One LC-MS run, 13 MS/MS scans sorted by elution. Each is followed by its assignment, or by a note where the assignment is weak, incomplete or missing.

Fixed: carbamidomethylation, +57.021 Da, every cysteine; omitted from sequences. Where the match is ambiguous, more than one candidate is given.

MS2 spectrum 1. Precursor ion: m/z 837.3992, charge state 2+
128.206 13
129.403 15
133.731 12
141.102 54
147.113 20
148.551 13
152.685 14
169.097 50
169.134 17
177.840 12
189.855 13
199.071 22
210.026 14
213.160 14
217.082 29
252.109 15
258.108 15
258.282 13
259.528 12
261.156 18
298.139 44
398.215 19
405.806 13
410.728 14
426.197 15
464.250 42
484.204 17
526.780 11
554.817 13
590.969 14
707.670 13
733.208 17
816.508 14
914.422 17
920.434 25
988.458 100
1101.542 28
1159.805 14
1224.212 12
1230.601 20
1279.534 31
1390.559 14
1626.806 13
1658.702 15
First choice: ESVEGAIGGNAYQHNK
Probability correct: 90%
Monoisotopic mass: 1672.7805 Da | Mass error: +2.0 ppm | Share of listed intensity explained: 36% | Backbone bonds with an ion: 7 of 15
Assigned peaks:
128.206 13 ?
129.403 15 ?
133.731 12 ?
141.102 54 ?
147.113 20 y1+
148.551 13 ?
152.685 14 ?
169.097 50 ?
169.134 17 ?
177.840 12 ?
189.855 13 ?
199.071 22 b2-H2O+
210.026 14 ?
213.160 14 ?
217.082 29 b2+
252.109 15 ?
258.108 15 internal-EGA
258.282 13 ?
259.528 12 ?
261.156 18 y2+
298.139 44 b3-H2O+
398.215 19 y3+
405.806 13 ?
410.728 14 ?
426.197 15 ?
464.250 42 ?
484.204 17 b5-H2O+
526.780 11 ?
554.817 13 ?
590.969 14 ?
707.670 13 ?
733.208 17 ?
816.508 14 ?
914.422 17 b10+
920.434 25 ?
988.458 100 y9+
1101.542 28 y10+
1159.805 14 ?
1224.212 12 ?
1230.601 20 ?
1279.534 31 ?
1390.559 14 ?
1626.806 13 ?
1658.702 15 ?

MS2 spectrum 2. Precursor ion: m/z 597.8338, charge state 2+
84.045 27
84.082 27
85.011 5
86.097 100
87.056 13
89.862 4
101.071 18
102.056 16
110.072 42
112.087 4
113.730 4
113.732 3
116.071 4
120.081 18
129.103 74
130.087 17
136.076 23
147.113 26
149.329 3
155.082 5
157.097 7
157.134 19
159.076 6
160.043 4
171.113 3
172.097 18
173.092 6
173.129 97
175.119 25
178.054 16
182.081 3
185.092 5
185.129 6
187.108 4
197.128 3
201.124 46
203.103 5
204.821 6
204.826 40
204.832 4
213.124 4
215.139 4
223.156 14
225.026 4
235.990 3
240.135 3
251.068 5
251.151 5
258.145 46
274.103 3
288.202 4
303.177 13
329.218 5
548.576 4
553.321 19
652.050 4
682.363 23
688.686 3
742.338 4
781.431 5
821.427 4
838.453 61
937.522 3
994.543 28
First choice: SLGVGVEHLQR
Probability correct: 99%
Monoisotopic mass: 1193.6517 Da | Mass error: +1.2 ppm | Share of listed intensity explained: 67% | Backbone bonds with an ion: 8 of 10
Assigned peaks:
84.045 27 immonium E-H2O
84.082 27 ?
85.011 5 ?
86.097 100 immonium L/I
87.056 13 ?
89.862 4 ?
101.071 18 immonium Q
102.056 16 immonium E
110.072 42 immonium H
112.087 4 immonium R-NH3
113.730 4 ?
113.732 3 ?
116.071 4 ?
120.081 18 ?
129.103 74 internal-GV-CO
130.087 17 ?
136.076 23 ?
147.113 26 ?
149.329 3 ?
155.082 5 ?
157.097 7 internal-GV
157.134 19 ?
159.076 6 ?
160.043 4 ?
171.113 3 internal-LG
172.097 18 ?
173.092 6 ?
173.129 97 a2+
175.119 25 y1+
178.054 16 ?
182.081 3 ?
185.092 5 ?
185.129 6 ?
187.108 4 ?
197.128 3 ?
201.124 46 b2+
203.103 5 ?
204.821 6 ?
204.826 40 ?
204.832 4 ?
213.124 4 ?
215.139 4 ?
223.156 14 internal-HL-CO
225.026 4 ?
235.990 3 ?
240.135 3 b3-H2O+
251.068 5 ?
251.151 5 internal-HL
258.145 46 b3+
274.103 3 ?
288.202 4 ?
303.177 13 y2+
329.218 5 ?
548.576 4 ?
553.321 19 y4+
652.050 4 ?
682.363 23 y5+
688.686 3 ?
742.338 4 ?
781.431 5 y6+
821.427 4 y7-NH3+
838.453 61 y7+
937.522 3 y8+
994.543 28 y9+

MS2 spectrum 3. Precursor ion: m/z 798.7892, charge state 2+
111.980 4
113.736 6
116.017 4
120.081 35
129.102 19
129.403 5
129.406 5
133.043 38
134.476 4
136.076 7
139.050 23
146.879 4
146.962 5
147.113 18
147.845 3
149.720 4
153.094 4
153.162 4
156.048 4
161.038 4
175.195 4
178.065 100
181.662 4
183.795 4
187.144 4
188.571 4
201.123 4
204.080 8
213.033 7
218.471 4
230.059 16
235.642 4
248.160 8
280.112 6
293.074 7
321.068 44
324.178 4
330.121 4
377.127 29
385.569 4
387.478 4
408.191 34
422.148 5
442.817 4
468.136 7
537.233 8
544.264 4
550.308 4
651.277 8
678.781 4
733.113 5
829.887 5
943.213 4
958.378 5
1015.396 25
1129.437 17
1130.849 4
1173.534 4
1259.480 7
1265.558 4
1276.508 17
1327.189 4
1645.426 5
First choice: CCFNGCFNECTK
Probability correct: 99%
Monoisotopic mass: 1595.5625 Da | Mass error: +0.8 ppm | Share of listed intensity explained: 46% | Backbone bonds with an ion: 9 of 11
Assigned peaks:
111.980 4 ?
113.736 6 ?
116.017 4 ?
120.081 35 immonium F
129.102 19 y1-H2O+
129.403 5 ?
129.406 5 ?
133.043 38 a1+
134.476 4 ?
136.076 7 ?
139.050 23 ?
146.879 4 ?
146.962 5 ?
147.113 18 y1+
147.845 3 ?
149.720 4 ?
153.094 4 ?
153.162 4 ?
156.048 4 ?
161.038 4 ?
175.195 4 ?
178.065 100 ?
181.662 4 ?
183.795 4 ?
187.144 4 ?
188.571 4 ?
201.123 4 ?
204.080 8 ?
213.033 7 ?
218.471 4 ?
230.059 16 ?
235.642 4 ?
248.160 8 y2+
280.112 6 ?
293.074 7 a2+
321.068 44 b2+
324.178 4 ?
330.121 4 ?
377.127 29 ?
385.569 4 ?
387.478 4 ?
408.191 34 y3+
422.148 5 internal-CFN
442.817 4 ?
468.136 7 b3+
537.233 8 y4+
544.264 4 ?
550.308 4 ?
651.277 8 y5+
678.781 4 ?
733.113 5 ?
829.887 5 ?
943.213 4 ?
958.378 5 y7+
1015.396 25 y8+
1129.437 17 y9+
1130.849 4 ?
1173.534 4 ?
1259.480 7 y10-NH3+
1265.558 4 ?
1276.508 17 y10+
1327.189 4 ?
1645.426 5 ?

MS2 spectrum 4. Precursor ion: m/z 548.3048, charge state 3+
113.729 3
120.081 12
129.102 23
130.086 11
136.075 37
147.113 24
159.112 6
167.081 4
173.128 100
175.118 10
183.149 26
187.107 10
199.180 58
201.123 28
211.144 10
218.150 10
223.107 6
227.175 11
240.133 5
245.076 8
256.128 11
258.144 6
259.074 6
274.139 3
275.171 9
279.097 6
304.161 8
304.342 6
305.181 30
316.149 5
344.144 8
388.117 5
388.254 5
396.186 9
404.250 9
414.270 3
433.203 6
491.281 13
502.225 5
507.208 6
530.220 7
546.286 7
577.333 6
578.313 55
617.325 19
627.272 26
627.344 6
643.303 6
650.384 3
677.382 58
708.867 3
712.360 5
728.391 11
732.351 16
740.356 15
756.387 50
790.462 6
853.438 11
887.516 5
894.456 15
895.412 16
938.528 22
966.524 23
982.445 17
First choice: LIDREEPIVSSVSAK
Probability correct: 99%
Monoisotopic mass: 1641.8938 Da | Mass error: -0.7 ppm | Share of listed intensity explained: 57% | Backbone bonds with an ion: 11 of 14
Assigned peaks:
113.729 3 ?
120.081 12 ?
129.102 23 y1-H2O+
130.086 11 y1-NH3+
136.075 37 ?
147.113 24 y1+
159.112 6 internal-VS-CO
167.081 4 ?
173.128 100 ?
175.118 10 ?
183.149 26 internal-PI-CO
187.107 10 internal-VS
199.180 58 a2+
201.123 28 y2-NH3+
211.144 10 internal-PI
218.150 10 y2+
223.107 6 ?
227.175 11 b2+
240.133 5 internal-VSA-H2O
245.076 8 ?
256.128 11 internal-VSS-H2O
258.144 6 internal-VSA
259.074 6 ?
274.139 3 internal-VSS
275.171 9 ?
279.097 6 ?
304.161 8 ?
304.342 6 ?
305.181 30 y3+
316.149 5 ?
344.144 8 ?
388.117 5 ?
388.254 5 ?
396.186 9 ?
404.250 9 y4+
414.270 3 ?
433.203 6 ?
491.281 13 y5+
502.225 5 ?
507.208 6 ?
530.220 7 internal-DREE
546.286 7 ?
577.333 6 ?
578.313 55 y6+
617.325 19 ?
627.272 26 ?
627.344 6 b5+
643.303 6 ?
650.384 3 ?
677.382 58 y7+
708.867 3 y13++
712.360 5 ?
728.391 11 a6+
732.351 16 ?
740.356 15 ?
756.387 50 b6+
790.462 6 y8+
853.438 11 b7+
887.516 5 y9+
894.456 15 ?
895.412 16 ?
938.528 22 a8+
966.524 23 b8+
982.445 17 ?
Probable co-eluting peptide: LSYDAIEER, 2+, precursor 548.27. Ions: 175.118 y1+, 304.161 y2+, 433.203 y3+, 546.286 y4+, 617.325 y5+, 732.351 y6+, 895.412 y7+, 982.445 y8+

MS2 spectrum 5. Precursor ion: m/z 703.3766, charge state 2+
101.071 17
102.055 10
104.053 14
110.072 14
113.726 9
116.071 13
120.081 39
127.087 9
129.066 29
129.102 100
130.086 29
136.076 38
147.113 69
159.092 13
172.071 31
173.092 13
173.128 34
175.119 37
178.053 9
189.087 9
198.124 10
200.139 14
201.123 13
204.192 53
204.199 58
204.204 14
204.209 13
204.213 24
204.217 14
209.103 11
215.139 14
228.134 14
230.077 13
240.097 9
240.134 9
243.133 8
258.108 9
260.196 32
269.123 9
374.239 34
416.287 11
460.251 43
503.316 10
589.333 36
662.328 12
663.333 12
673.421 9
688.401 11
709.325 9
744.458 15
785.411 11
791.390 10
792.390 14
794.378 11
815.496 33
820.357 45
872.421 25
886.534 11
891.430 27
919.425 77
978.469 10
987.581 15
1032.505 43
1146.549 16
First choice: RNYEEQVINLK
Probability correct: 98%
Monoisotopic mass: 1404.7361 Da | Mass error: +1.8 ppm | Share of listed intensity explained: 38% | Backbone bonds with an ion: 5 of 10
Assigned peaks:
101.071 17 immonium Q
102.055 10 immonium E
104.053 14 ?
110.072 14 ?
113.726 9 ?
116.071 13 ?
120.081 39 ?
127.087 9 ?
129.066 29 ?
129.102 100 y1-H2O+
130.086 29 y1-NH3+
136.076 38 immonium Y
147.113 69 y1+
159.092 13 ?
172.071 31 ?
173.092 13 ?
173.128 34 ?
175.119 37 ?
178.053 9 ?
189.087 9 ?
198.124 10 ?
200.139 14 ?
201.123 13 ?
204.192 53 ?
204.199 58 ?
204.204 14 ?
204.209 13 ?
204.213 24 ?
204.217 14 ?
209.103 11 ?
215.139 14 ?
228.134 14 ?
230.077 13 ?
240.097 9 ?
240.134 9 ?
243.133 8 ?
258.108 9 ?
260.196 32 y2+
269.123 9 ?
374.239 34 y3+
416.287 11 ?
460.251 43 ?
503.316 10 ?
589.333 36 ?
662.328 12 ?
663.333 12 ?
673.421 9 ?
688.401 11 ?
709.325 9 ?
744.458 15 ?
785.411 11 ?
791.390 10 ?
792.390 14 ?
794.378 11 ?
815.496 33 ?
820.357 45 b6+
872.421 25 ?
886.534 11 ?
891.430 27 a7+
919.425 77 b7+
978.469 10 ?
987.581 15 ?
1032.505 43 b8+
1146.549 16 b9+
Probable co-eluting peptide: TSNDTAAAAVSVGLK, 2+, precursor 702.87. Ions: 189.087 b2+, 416.287 y4+, 503.316 y5+, 673.421 y7+, 744.458 y8+, 815.496 y9+, 886.534 y10+, 987.581 y11+

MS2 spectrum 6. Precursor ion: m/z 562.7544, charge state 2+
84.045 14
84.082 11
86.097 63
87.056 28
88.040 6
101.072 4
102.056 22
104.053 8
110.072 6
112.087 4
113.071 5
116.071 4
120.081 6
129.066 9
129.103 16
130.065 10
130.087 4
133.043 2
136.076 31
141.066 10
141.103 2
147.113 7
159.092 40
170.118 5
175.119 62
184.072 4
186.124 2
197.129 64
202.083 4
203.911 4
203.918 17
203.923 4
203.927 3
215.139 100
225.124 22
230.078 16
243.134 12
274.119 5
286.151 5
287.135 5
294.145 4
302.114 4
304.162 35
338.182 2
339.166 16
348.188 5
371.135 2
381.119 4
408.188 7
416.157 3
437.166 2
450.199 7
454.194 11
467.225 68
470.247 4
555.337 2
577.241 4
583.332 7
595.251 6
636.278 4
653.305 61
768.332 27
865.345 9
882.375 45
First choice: ELNDWYER
Probability correct: 99%
Monoisotopic mass: 1123.4934 Da | Mass error: +0.7 ppm | Share of listed intensity explained: 74% | Backbone bonds with an ion: 6 of 7
Assigned peaks:
84.045 14 immonium E-H2O
84.082 11 ?
86.097 63 immonium L/I
87.056 28 immonium N
88.040 6 immonium D
101.072 4 ?
102.056 22 a1+
104.053 8 ?
110.072 6 ?
112.087 4 immonium R-NH3
113.071 5 ?
116.071 4 ?
120.081 6 ?
129.066 9 ?
129.103 16 ?
130.065 10 ?
130.087 4 ?
133.043 2 ?
136.076 31 immonium Y
141.066 10 ?
141.103 2 ?
147.113 7 ?
159.092 40 immonium W
170.118 5 ?
175.119 62 y1+
184.072 4 ?
186.124 2 ?
197.129 64 ?
202.083 4 internal-ND-CO
203.911 4 ?
203.918 17 ?
203.923 4 ?
203.927 3 ?
215.139 100 a2+
225.124 22 b2-H2O+
230.078 16 internal-ND
243.134 12 b2+
274.119 5 internal-DW-CO
286.151 5 y2-H2O+
287.135 5 y2-NH3+
294.145 4 ?
302.114 4 internal-DW
304.162 35 y2+
338.182 2 ?
339.166 16 b3-H2O+
348.188 5 ?
371.135 2 ?
381.119 4 ?
408.188 7 ?
416.157 3 internal-NDW
437.166 2 ?
450.199 7 y3-NH3+
454.194 11 b4-H2O+
467.225 68 y3+
470.247 4 ?
555.337 2 ?
577.241 4 ?
583.332 7 ?
595.251 6 ?
636.278 4 y4-NH3+
653.305 61 y4+
768.332 27 y5+
865.345 9 y6-NH3+
882.375 45 y6+

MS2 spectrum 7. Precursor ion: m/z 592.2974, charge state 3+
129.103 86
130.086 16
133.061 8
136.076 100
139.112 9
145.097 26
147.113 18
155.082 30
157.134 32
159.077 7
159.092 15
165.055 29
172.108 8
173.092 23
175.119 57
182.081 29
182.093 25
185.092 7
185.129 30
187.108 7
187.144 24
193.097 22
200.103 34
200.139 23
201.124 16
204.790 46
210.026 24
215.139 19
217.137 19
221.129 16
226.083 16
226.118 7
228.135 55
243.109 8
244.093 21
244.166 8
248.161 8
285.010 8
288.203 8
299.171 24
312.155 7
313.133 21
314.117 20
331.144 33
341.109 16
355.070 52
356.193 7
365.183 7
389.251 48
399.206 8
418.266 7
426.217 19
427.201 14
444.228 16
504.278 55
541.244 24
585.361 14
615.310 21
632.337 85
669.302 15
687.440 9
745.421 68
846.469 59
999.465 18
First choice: QAMIDQNQTLQDTIR
Probability correct: 99%
Monoisotopic mass: 1773.8679 Da | Mass error: +1.4 ppm | Share of listed intensity explained: 39% | Backbone bonds with an ion: 10 of 14
Assigned peaks:
129.103 86 ?
130.086 16 ?
133.061 8 ?
136.076 100 ?
139.112 9 ?
145.097 26 ?
147.113 18 ?
155.082 30 ?
157.134 32 ?
159.077 7 ?
159.092 15 ?
165.055 29 ?
172.108 8 a2+
173.092 23 ?
175.119 57 y1+
182.081 29 ?
182.093 25 b2-H2O+
185.092 7 ?
185.129 30 ?
187.108 7 ?
187.144 24 ?
193.097 22 ?
200.103 34 b2+
200.139 23 ?
201.124 16 ?
204.790 46 ?
210.026 24 ?
215.139 19 ?
217.137 19 ?
221.129 16 ?
226.083 16 ?
226.118 7 ?
228.135 55 ?
243.109 8 ?
244.093 21 ?
244.166 8 ?
248.161 8 ?
285.010 8 ?
288.203 8 y2+
299.171 24 ?
312.155 7 ?
313.133 21 b3-H2O+
314.117 20 b3-NH3+
331.144 33 b3+
341.109 16 ?
355.070 52 ?
356.193 7 ?
365.183 7 ?
389.251 48 y3+
399.206 8 ?
418.266 7 ?
426.217 19 b4-H2O+
427.201 14 b4-NH3+
444.228 16 b4+
504.278 55 y4+
541.244 24 b5-H2O+
585.361 14 ?
615.310 21 y5-NH3+
632.337 85 y5+
669.302 15 b6-H2O+
687.440 9 ?
745.421 68 y6+
846.469 59 y7+
999.465 18 ?

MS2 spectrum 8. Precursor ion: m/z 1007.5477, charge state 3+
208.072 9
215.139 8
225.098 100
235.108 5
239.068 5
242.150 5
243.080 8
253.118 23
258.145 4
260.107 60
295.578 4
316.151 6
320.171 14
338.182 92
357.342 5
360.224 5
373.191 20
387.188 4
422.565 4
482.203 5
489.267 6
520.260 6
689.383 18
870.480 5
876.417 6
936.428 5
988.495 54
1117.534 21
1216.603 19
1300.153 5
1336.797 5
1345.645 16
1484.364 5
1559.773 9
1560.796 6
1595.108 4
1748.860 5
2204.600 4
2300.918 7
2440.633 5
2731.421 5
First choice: MQIFVKTLTGKTITLEVEPSDSIENVK
Probability correct: 90%
Monoisotopic mass: 3019.6151 Da | Mass error: +2.0 ppm | Share of listed intensity explained: 43% | Backbone bonds with an ion: 11 of 26
Assigned peaks:
208.072 9 ?
215.139 8 internal-TL
225.098 100 ?
235.108 5 ?
239.068 5 ?
242.150 5 internal-QI
243.080 8 b2-NH3+
253.118 23 ?
258.145 4 ?
260.107 60 b2+
295.578 4 ?
316.151 6 internal-DSI
320.171 14 ?
338.182 92 ?
357.342 5 ?
360.224 5 y3+
373.191 20 b3+
387.188 4 ?
422.565 4 ?
482.203 5 ?
489.267 6 y4+
520.260 6 b4+
689.383 18 y6+
870.480 5 ?
876.417 6 ?
936.428 5 ?
988.495 54 y9+
1117.534 21 y10+
1216.603 19 y11+
1300.153 5 ?
1336.797 5 ?
1345.645 16 y12+
1484.364 5 ?
1559.773 9 y14+
1560.796 6 ?
1595.108 4 ?
1748.860 5 ?
2204.600 4 ?
2300.918 7 ?
2440.633 5 ?
2731.421 5 ?

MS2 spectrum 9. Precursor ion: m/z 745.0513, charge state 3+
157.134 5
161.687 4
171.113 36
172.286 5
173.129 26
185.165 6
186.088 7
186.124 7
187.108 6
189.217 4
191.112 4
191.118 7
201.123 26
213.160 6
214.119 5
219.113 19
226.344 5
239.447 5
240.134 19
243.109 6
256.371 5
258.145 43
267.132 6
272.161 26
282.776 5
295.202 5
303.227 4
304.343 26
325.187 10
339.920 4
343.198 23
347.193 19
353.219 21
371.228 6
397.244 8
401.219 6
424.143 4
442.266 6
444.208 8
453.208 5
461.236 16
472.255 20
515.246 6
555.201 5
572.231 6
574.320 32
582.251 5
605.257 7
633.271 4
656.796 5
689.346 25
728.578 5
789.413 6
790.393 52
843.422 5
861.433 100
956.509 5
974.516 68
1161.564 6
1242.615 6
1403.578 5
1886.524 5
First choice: AVSLAFAEEGANVLATDINAEK
Probability correct: 99%
Monoisotopic mass: 2232.1274 Da | Mass error: +2.1 ppm | Share of listed intensity explained: 73% | Backbone bonds with an ion: 12 of 21
Assigned peaks:
157.134 5 ?
161.687 4 ?
171.113 36 b2+
172.286 5 ?
173.129 26 internal-SL-CO
185.165 6 internal-VL-CO
186.088 7 internal-AN
186.124 7 internal-NV-CO
187.108 6 internal-VS
189.217 4 ?
191.112 4 ?
191.118 7 internal-AF-CO
201.123 26 internal-SL
213.160 6 internal-VL
214.119 5 internal-NV
219.113 19 internal-AF
226.344 5 ?
239.447 5 ?
240.134 19 b3-H2O+
243.109 6 internal-GAN
256.371 5 ?
258.145 43 b3+
267.132 6 ?
272.161 26 internal-SLA
282.776 5 ?
295.202 5 ?
303.227 4 ?
304.343 26 ?
325.187 10 ?
339.920 4 ?
343.198 23 ?
347.193 19 y3+
353.219 21 b4-H2O+
371.228 6 b4+
397.244 8 ?
401.219 6 ?
424.143 4 ?
442.266 6 b5+
444.208 8 y4-NH3+
453.208 5 ?
461.236 16 y4+
472.255 20 ?
515.246 6 ?
555.201 5 ?
572.231 6 ?
574.320 32 y5+
582.251 5 ?
605.257 7 ?
633.271 4 ?
656.796 5 ?
689.346 25 y6+
728.578 5 ?
789.413 6 b8+
790.393 52 y7+
843.422 5 y8-H2O+
861.433 100 y8+
956.509 5 y9-H2O+
974.516 68 y9+
1161.564 6 ?
1242.615 6 ?
1403.578 5 ?
1886.524 5 ?

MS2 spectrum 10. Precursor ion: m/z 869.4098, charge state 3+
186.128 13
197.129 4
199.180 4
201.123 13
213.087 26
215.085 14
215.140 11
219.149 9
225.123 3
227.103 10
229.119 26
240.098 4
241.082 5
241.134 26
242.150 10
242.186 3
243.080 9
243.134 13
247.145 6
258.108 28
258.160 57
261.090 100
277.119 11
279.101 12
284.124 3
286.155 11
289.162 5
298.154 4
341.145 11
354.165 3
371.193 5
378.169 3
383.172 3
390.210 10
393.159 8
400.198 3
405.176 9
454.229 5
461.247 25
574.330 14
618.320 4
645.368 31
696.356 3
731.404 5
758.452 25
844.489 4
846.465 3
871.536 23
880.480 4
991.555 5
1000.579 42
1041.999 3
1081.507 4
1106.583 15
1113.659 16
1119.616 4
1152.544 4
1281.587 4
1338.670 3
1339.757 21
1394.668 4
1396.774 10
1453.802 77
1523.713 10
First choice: IKVEHCNAEAELESTLQEFVEM
Probability correct: 90%
Monoisotopic mass: 2605.2040 Da | Mass error: +1.4 ppm | Share of listed intensity explained: 17% | Backbone bonds with an ion: 8 of 21
Assigned peaks:
186.128 13 ?
197.129 4 ?
199.180 4 ?
201.123 13 ?
213.087 26 ?
215.085 14 ?
215.140 11 ?
219.149 9 ?
225.123 3 ?
227.103 10 ?
229.119 26 ?
240.098 4 ?
241.082 5 ?
241.134 26 ?
242.150 10 ?
242.186 3 b2+
243.080 9 ?
243.134 13 ?
247.145 6 ?
258.108 28 ?
258.160 57 ?
261.090 100 y2-H2O+
277.119 11 ?
279.101 12 y2+
284.124 3 ?
286.155 11 ?
289.162 5 ?
298.154 4 ?
341.145 11 ?
354.165 3 ?
371.193 5 ?
378.169 3 y3+
383.172 3 ?
390.210 10 ?
393.159 8 ?
400.198 3 ?
405.176 9 ?
454.229 5 ?
461.247 25 ?
574.330 14 ?
618.320 4 ?
645.368 31 ?
696.356 3 ?
731.404 5 ?
758.452 25 ?
844.489 4 ?
846.465 3 ?
871.536 23 ?
880.480 4 ?
991.555 5 ?
1000.579 42 ?
1041.999 3 ?
1081.507 4 b9+
1106.583 15 ?
1113.659 16 ?
1119.616 4 ?
1152.544 4 b10+
1281.587 4 b11+
1338.670 3 ?
1339.757 21 ?
1394.668 4 b12+
1396.774 10 ?
1453.802 77 ?
1523.713 10 b13+
Probable co-eluting peptide: WVGGPEIELIAIATGGR, 2+, precursor 869.98. Ions: 286.155 b2+, 289.162 y3+, 390.210 y4+, 400.198 b4+, 461.247 y5+, 574.330 y6+, 645.368 y7+, 758.452 y8+, 871.536 y9+, 1000.579 y10+, 1113.659 y11+, 1339.757 y13+, 1396.774 y14+, 1453.802 y15+

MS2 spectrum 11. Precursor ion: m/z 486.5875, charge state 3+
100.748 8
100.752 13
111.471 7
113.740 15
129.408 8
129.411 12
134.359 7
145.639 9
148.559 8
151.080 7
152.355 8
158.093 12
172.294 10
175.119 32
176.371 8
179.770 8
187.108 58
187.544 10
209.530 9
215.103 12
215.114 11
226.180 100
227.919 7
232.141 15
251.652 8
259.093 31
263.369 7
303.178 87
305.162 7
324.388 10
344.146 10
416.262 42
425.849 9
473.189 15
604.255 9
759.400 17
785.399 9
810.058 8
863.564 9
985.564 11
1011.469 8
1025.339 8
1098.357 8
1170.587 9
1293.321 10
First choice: DVEEILDDLIAGR
Probability correct: 99%
Monoisotopic mass: 1456.7409 Da | Mass error: -0.2 ppm | Share of listed intensity explained: 49% | Backbone bonds with an ion: 8 of 12
Assigned peaks:
100.748 8 ?
100.752 13 ?
111.471 7 ?
113.740 15 ?
129.408 8 ?
129.411 12 ?
134.359 7 ?
145.639 9 ?
148.559 8 ?
151.080 7 ?
152.355 8 ?
158.093 12 y1-NH3+
172.294 10 ?
175.119 32 y1+
176.371 8 ?
179.770 8 ?
187.108 58 a2+
187.544 10 ?
209.530 9 ?
215.103 12 b2+
215.114 11 y2-NH3+
226.180 100 ?
227.919 7 ?
232.141 15 y2+
251.652 8 ?
259.093 31 internal-EE
263.369 7 ?
303.178 87 y3+
305.162 7 ?
324.388 10 ?
344.146 10 b3+
416.262 42 y4+
425.849 9 ?
473.189 15 b4+
604.255 9 ?
759.400 17 y7+
785.399 9 ?
810.058 8 ?
863.564 9 ?
985.564 11 y9+
1011.469 8 ?
1025.339 8 ?
1098.357 8 ?
1170.587 9 ?
1293.321 10 ?

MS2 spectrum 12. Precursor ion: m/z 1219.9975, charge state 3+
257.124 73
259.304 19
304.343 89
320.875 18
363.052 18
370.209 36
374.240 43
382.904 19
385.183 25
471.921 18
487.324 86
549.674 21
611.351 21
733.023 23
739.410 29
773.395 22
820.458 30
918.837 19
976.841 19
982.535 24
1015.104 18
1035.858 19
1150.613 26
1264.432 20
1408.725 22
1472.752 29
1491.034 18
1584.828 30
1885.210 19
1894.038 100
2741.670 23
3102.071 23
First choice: ILGAQQQFIVYNEFLPLVLGQHTIDAFDLGLGK
Probability correct: 60%
Assigned peaks:
257.124 73 internal-GAQ
259.304 19 ?
304.343 89 ?
320.875 18 ?
363.052 18 ?
370.209 36 internal-LGAQ
374.240 43 y4+
382.904 19 ?
385.183 25 internal-QQQ
471.921 18 ?
487.324 86 y5+
549.674 21 ?
611.351 21 b6+
733.023 23 ?
739.410 29 b7+
773.395 22 ?
820.458 30 y8+
918.837 19 ?
976.841 19 ?
982.535 24 b9-NH3+
1015.104 18 ?
1035.858 19 ?
1150.613 26 ?
1264.432 20 ?
1408.725 22 ?
1472.752 29 ?
1491.034 18 ?
1584.828 30 y15+
1885.210 19 ?
1894.038 100 y18+
2741.670 23 ?
3102.071 23 ?

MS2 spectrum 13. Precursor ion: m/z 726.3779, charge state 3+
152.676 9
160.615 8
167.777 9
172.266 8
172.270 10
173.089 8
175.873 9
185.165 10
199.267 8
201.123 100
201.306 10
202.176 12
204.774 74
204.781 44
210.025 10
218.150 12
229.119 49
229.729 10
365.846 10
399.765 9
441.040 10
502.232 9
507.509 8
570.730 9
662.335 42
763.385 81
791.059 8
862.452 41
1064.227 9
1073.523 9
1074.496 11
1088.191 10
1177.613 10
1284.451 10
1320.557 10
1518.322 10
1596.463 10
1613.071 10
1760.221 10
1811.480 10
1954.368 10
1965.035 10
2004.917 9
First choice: DLTSWINGIMALVTSDELAK
Probability correct: 90%
Monoisotopic mass: 2176.1086 Da | Mass error: +1.5 ppm | Share of listed intensity explained: 43% | Backbone bonds with an ion: 6 of 19
Assigned peaks:
152.676 9 ?
160.615 8 ?
167.777 9 ?
172.266 8 ?
172.270 10 ?
173.089 8 ?
175.873 9 ?
185.165 10 ?
199.267 8 ?
201.123 100 a2+
201.306 10 ?
202.176 12 ?
204.774 74 ?
204.781 44 ?
210.025 10 ?
218.150 12 y2+
229.119 49 b2+
229.729 10 ?
365.846 10 ?
399.765 9 ?
441.040 10 ?
502.232 9 ?
507.509 8 ?
570.730 9 ?
662.335 42 y6+
763.385 81 y7+
791.059 8 ?
862.452 41 y8+
1064.227 9 ?
1073.523 9 ?
1074.496 11 ?
1088.191 10 ?
1177.613 10 y11+
1284.451 10 ?
1320.557 10 ?
1518.322 10 ?
1596.463 10 ?
1613.071 10 ?
1760.221 10 ?
1811.480 10 ?
1954.368 10 ?
1965.035 10 ?
2004.917 9 ?

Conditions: The proteins had been digested by trypsin. Spectra were acquired on Q Exactive.